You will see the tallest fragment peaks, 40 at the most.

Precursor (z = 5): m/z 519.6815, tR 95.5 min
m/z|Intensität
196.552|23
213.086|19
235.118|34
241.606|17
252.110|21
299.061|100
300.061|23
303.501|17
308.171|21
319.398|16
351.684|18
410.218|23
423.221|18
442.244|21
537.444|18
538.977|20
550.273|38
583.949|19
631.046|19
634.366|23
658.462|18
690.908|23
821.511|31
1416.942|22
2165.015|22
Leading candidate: AVHNQFPDAPHISQAPVLMLRPR (weak, 60%)
Measured neutral mass: 2593.371 Da
Fragment assignments: b5 (550.273) | y11^2+ (634.366) | y12^2+ (690.908) | b3 (308.171) | y14^3+ (538.977)

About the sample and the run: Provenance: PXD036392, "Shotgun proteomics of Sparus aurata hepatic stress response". The sample is from Sparus aurata. The proteins underwent trypsin digestion. Spectra were acquired on Q Exactive.